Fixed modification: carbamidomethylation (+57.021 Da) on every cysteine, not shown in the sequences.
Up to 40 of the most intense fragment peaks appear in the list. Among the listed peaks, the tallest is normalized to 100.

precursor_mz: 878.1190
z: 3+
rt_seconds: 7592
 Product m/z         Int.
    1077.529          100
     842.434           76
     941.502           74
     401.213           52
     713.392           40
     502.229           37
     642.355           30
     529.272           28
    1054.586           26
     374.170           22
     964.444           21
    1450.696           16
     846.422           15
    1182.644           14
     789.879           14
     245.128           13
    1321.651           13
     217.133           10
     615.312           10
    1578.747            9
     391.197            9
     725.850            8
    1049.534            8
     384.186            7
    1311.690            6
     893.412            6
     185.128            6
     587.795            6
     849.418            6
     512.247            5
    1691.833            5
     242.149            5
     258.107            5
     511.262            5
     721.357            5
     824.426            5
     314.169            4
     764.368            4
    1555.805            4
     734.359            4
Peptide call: ALEAQAHQDLPFEQLVEALQPER (0.99)
Chemical formula: C116H182N32O38
Calculated monoisotopic mass: 2631.3293 Da
Matched intensity: 97%
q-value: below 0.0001
Residues whose order the peaks leave open: A1-L2, A4-H7, P21-R23
Peak assignments: 185.128: b2+; 217.133: int. PF-CO; 242.149: int. QL; 245.128: int. PF; 258.107: int. EQ; 314.169: b3+; 374.170: int. PFE; 384.186: y3-NH3+; 401.213: y3+; 502.229: int. PFEQ; 511.262: y4-H2O+; 512.247: y4-NH3+; 529.272: y4+; 587.795: b11++; 615.312: int. PFEQL; 642.355: y5+; 713.392: y6+; 721.357: b7+; 725.850: b13++; 789.879: b14++; 824.426: y7-H2O+; 842.434: y7+; 846.422: b15++; 849.418: b8+; 941.502: y8+; 964.444: b9+; 1049.534: a10+; 1054.586: y9+; 1077.529: b10+; 1182.644: y10+; 1311.690: y11+; 1321.651: b12+; 1450.696: b13+; 1555.805: y13+; 1578.747: b14+; 1691.833: b15+

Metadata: In terms of species, the sample is from Pseudomonas aeruginosa PAO1. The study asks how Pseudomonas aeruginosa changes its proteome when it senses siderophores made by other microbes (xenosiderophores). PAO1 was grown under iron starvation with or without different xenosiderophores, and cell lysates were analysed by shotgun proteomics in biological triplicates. Sample details: strain: PAO1; material: cell lysate; medium: iron-starvation medium. For digestion, trypsin was used. Acquisition was done on Q Exactive.